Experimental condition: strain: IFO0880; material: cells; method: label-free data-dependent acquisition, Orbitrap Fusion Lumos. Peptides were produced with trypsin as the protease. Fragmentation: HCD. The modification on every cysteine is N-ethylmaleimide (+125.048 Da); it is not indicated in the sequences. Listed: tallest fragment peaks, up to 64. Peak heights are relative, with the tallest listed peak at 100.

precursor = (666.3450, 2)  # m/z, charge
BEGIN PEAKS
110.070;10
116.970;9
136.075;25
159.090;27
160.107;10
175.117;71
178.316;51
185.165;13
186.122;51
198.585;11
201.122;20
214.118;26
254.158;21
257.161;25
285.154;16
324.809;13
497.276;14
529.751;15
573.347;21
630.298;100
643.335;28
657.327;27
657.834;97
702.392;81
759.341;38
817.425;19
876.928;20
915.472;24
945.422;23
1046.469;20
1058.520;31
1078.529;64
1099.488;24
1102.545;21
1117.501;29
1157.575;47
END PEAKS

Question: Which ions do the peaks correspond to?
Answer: 175.12 [y1 +R] | 573.35 [y4 +WIV] | 702.39 [y5 +E] | 817.43 [y6 +D] | 1078.53 [y8 +NF] | 254.16 [b2 +PR] | 630.30 [b5 +NFD] | 759.34 [b6 +E] | 945.42 [b7 +W] | 1058.52 [b8 +I] | 529.75 [b8 2+] | 1157.58 [b9 +V] | 257.16 [y2-NH3] | 657.83 [parent-NH3 2+] | 159.09 [Imm-W]

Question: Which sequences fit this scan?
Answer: PRNFDEWIVR
ID confidence: 99%